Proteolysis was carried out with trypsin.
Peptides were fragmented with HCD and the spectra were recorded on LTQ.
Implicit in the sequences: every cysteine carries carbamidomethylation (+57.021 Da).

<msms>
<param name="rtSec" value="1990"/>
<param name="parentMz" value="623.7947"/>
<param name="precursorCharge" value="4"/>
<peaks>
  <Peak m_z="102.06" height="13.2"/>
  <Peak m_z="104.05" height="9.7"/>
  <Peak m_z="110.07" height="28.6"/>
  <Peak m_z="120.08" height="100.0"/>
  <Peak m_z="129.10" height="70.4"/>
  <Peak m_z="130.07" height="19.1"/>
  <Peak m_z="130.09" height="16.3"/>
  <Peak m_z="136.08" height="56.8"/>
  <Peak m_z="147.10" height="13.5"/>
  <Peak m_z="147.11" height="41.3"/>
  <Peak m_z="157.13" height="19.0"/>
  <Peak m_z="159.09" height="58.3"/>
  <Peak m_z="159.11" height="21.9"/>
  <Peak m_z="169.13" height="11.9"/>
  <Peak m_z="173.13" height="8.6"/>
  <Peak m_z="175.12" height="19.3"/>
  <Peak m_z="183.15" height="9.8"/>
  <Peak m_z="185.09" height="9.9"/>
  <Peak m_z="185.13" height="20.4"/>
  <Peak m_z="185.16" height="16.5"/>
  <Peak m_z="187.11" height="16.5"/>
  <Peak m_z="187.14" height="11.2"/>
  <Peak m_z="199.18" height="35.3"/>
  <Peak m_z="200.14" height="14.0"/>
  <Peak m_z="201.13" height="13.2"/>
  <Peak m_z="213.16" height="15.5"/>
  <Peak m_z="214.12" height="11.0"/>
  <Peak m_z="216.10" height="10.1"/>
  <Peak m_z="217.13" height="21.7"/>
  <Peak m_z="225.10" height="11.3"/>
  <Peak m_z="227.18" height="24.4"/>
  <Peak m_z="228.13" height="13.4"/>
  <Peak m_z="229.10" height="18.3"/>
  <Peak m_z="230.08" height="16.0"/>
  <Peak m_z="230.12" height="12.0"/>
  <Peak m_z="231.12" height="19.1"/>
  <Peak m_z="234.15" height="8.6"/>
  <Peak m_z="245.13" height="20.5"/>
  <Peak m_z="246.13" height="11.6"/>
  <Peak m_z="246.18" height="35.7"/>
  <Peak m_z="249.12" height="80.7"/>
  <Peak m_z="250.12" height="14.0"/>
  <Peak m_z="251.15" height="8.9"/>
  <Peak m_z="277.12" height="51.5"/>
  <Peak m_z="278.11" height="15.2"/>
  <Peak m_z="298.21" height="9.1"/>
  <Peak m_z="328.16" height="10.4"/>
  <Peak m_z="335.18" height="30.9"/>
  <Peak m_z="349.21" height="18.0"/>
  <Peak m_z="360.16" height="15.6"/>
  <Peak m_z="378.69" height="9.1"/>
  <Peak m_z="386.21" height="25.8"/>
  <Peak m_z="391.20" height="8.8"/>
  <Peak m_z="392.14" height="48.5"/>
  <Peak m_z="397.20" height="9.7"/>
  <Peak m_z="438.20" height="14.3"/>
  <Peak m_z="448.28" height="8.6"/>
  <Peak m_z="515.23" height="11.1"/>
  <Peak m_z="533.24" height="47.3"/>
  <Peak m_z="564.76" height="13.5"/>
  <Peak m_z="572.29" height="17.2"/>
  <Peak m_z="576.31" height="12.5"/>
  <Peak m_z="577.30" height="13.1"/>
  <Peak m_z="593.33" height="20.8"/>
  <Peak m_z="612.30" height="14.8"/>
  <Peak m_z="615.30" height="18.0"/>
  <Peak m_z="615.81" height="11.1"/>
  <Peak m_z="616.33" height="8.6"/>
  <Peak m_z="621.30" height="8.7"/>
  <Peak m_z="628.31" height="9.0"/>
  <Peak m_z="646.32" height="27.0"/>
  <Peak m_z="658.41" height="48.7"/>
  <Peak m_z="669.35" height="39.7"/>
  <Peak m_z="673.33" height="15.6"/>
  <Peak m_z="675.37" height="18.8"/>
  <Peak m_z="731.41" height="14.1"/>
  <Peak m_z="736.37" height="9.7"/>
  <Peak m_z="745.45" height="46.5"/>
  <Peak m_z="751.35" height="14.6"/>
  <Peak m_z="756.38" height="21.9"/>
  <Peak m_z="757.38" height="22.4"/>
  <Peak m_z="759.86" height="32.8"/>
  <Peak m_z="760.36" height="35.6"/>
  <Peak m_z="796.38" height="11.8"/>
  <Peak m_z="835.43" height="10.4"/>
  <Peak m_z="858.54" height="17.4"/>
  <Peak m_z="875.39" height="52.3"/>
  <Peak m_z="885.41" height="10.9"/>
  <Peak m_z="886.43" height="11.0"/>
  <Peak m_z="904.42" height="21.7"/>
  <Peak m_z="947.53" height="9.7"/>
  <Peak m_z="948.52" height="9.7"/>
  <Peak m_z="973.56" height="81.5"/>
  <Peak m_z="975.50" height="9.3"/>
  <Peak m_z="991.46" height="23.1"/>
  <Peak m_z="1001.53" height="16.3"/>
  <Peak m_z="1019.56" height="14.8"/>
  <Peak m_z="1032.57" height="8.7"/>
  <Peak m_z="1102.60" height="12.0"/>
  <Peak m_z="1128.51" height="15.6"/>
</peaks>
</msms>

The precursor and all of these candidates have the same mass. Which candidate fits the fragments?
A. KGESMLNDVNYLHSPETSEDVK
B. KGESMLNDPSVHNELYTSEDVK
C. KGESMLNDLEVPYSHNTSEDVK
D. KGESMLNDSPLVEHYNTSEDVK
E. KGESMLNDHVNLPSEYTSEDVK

Answer: A
Series b and y, matched ions: 13 for A, 7 for B, 7 for C, 7 for D and 7 for E.

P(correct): 0.99
Peak annotations:
- 102.06: imm(E)
- 104.05: imm(M)
- 110.07: imm(H)
- 129.10: y1-H2O
- 130.09: y1-NH3
- 136.08: imm(Y)
- 147.11: y1
- 246.18: y2
- 391.20: internal-NYL
- 438.20: b8^2+
- 515.23: b5-H2O
- 533.24: b5
- 564.76: y10^2+
- 612.30: y11-H2O^2+
- 621.30: y11^2+
- 628.31: b6-H2O
- 646.32: b6
- 759.86: y13^2+
- 760.36: b7
- 875.39: b8
- 904.42: y8
- 991.46: y9
- 1128.51: y10